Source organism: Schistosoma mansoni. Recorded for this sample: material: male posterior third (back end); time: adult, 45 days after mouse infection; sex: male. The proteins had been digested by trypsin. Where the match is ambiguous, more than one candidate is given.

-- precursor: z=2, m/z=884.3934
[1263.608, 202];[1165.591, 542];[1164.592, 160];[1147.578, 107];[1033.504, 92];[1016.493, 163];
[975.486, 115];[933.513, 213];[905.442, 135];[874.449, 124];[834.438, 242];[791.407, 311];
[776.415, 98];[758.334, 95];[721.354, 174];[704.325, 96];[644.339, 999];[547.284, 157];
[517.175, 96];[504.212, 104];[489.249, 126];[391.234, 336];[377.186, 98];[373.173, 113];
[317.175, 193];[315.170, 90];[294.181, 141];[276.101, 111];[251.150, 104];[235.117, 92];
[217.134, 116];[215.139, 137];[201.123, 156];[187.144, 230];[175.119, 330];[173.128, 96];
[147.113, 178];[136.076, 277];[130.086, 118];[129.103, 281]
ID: GDFNDWQEFTHPFK
Confidence: strong, 90%
Mods: none
Formula: C83H106N20O24
Calculated monoisotopic mass: 1766.7689 Da
Stretches of unproven order: G1-W6, F9-H11
What each peak is:
[1263.608, 202] <unknown>;[1165.591, 542] <unknown>;[1164.592, 160] <unknown>;[1147.578, 107] <unknown>;[1033.504, 92] <y8>;[1016.493, 163] <y8-NH3>;
[975.486, 115] <unknown>;[933.513, 213] <unknown>;[905.442, 135] <y7>;[874.449, 124] <unknown>;[834.438, 242] <unknown>;[791.407, 311] <unknown>;
[776.415, 98] <y6>;[758.334, 95] <unknown>;[721.354, 174] <unknown>;[704.325, 96] <unknown>;[644.339, 999] <unknown>;[547.284, 157] <unknown>;
[517.175, 96] <unknown>;[504.212, 104] <unknown>;[489.249, 126] <unknown>;[391.234, 336] <y3>;[377.186, 98] <unknown>;[373.173, 113] <unknown>;
[317.175, 193] <unknown>;[315.170, 90] <unknown>;[294.181, 141] <y2>;[276.101, 111] <unknown>;[251.150, 104] <unknown>;[235.117, 92] <unknown>;
[217.134, 116] <unknown>;[215.139, 137] <unknown>;[201.123, 156] <unknown>;[187.144, 230] <unknown>;[175.119, 330] <unknown>;[173.128, 96] <unknown>;
[147.113, 178] <y1>;[136.076, 277] <unknown>;[130.086, 118] <y1-NH3>;[129.103, 281] <y1-H2O>